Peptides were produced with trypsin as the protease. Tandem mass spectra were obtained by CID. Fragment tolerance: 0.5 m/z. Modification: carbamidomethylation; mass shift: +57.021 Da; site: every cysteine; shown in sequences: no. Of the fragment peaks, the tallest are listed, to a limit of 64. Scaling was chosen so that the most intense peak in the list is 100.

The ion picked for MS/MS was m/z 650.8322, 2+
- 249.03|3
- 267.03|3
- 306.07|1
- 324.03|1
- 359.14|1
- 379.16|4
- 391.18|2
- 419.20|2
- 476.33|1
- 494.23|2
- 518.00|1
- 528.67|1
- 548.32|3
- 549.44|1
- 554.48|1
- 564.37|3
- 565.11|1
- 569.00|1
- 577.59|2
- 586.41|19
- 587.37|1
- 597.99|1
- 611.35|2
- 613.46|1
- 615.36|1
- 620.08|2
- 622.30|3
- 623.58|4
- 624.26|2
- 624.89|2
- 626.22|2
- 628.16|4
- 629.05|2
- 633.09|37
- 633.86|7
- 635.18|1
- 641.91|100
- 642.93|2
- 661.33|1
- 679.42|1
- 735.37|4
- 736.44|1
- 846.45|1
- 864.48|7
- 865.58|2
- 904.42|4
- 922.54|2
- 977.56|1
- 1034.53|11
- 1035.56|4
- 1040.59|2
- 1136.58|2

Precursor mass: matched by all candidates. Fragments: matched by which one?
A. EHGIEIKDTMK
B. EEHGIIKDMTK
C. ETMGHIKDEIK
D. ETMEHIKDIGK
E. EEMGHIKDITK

(A)
Per candidate, the matched b and y ions number 14 for A, 8 for B, 3 for C, 4 for D and 4 for E.

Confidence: secure
Annotated peaks:
379.16  y3
494.23  y4
622.30  y5
735.37  y6
864.48  y7
1034.53  y9
586.41  y10++
267.03  b2
922.54  b8
249.03  b2-H2O
548.32  b5-H2O
904.42  b8-H2O
641.91  precursor-H2O++
549.44  b5-H2O M+1
736.44  y6 M+1
865.58  y7 M+1
1035.56  y9 M+1